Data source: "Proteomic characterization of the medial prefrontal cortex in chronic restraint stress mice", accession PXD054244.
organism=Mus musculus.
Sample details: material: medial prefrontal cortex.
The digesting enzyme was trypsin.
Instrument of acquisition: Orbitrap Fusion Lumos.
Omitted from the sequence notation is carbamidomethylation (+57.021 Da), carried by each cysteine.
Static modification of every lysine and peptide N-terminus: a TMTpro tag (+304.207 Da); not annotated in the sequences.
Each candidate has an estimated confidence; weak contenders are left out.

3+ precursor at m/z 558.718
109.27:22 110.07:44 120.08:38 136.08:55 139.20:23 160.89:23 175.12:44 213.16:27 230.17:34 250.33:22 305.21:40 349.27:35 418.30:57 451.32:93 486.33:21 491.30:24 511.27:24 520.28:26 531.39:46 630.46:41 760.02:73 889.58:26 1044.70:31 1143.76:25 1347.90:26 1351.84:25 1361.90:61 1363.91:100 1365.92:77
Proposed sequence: LLVLNPIKR, 99%
Cleavages seen: 4 of 8
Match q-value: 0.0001
Protein match: Serine/threonine-protein kinase MARK1 (Mark1, Q8VHJ5)
Position in protein: 291-299
Protein's organism: Mus musculus
Order taken from the database: L4-K8
What each peak is:
  418.30 b(1)
  531.39 b(2)
  175.12 y(1)
  630.46 b(3)
  1044.70 y(6)
  1143.76 y(7)